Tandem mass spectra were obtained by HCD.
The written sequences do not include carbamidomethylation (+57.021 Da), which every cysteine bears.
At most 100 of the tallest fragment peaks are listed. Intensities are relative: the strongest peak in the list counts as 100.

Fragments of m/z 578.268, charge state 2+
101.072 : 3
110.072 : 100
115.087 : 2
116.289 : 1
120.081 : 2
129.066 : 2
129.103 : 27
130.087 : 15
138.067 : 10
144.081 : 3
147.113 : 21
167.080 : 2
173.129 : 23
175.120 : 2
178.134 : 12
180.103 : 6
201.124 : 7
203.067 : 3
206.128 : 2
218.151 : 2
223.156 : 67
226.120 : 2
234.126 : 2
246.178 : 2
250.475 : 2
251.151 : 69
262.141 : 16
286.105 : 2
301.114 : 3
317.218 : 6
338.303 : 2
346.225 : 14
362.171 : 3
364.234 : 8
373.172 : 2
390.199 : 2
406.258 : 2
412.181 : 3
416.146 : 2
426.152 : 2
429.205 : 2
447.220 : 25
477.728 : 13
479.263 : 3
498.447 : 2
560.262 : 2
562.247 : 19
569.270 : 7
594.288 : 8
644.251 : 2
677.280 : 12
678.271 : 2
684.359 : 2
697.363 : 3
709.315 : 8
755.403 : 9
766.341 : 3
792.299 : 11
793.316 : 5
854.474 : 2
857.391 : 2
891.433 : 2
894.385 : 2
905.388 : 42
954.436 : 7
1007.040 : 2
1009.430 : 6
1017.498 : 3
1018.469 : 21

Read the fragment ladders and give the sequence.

The 2+ precursor ion, m/z 578.268, has neutral mass 1154.521 Da.

y series, C-terminal end first, starting from the mass of water plus a proton (19.018):
y1 147.113: +128.095 = K
y2 262.141: +115.028 = D
y3 390.199: +128.058 = Q
y4 447.220: +57.021 = G
y5 562.247: +115.027 = a mass that would fit D
y6 677.280: +115.033 = D
y7 792.299: +115.019 = D
y8 905.388: +113.089 = L/I
y9 1018.469: +113.081 = L/I
Difference between MH+ and the last y ion: 137.06 = H

b series (read from the N-terminus; start 1.007, a proton):
b2 251.151: +250.144 = a mass that would fit H + L/I
b3 364.234: +113.083 = L/I
b4 479.263: +115.029 = D
b5 594.288: +115.025 = D
b6 709.315: +115.027 = a mass that would fit D
b7 766.341: +57.026 = G
b8 894.385: +128.044 = Q
b9 1009.430: +115.045 = D
Mass difference, last b ion to MH+ minus H2O: 128.09 = K

Combined: HLLDD(115.027 Da)GQDK. These steps give only the mass of each gap. Any L could be I.

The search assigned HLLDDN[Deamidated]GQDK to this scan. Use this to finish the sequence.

Gap 115.027 -> N[Deamidated] (115.027)
Peptide mass: 1154.520 Da (calculated).

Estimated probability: 99%
Labelled peaks:
| m/z | ion |
|---|---|
| 110.072 | H immonium |
| 251.151 | b2 |
| 223.156 | a2 |
| 905.388 | y8 |
| 129.103 | y1-18 |
| 447.220 | y4 |
| 147.113 | y1 |
| 1018.469 | y9 |
| 562.247 | y5 |
| 262.141 | y2 |
| 130.087 | y1-17 |
| 346.225 | b3-18 |
| 677.280 | y6 |
| 792.299 | y7 |
| 709.315 | b6 |
| 594.288 | b5 |
| 364.234 | b3 |
| 569.270 | p-18(2+) |
| 1009.430 | b9 |
| 101.072 | Q immonium |
| 301.114 | internal N[Deamidated]GQ |
| 479.263 | b4 |
| 766.341 | b7 |
| 390.199 | y3 |
| 373.172 | y3-17 |
| 429.205 | y4-18 |
| 894.385 | b8 |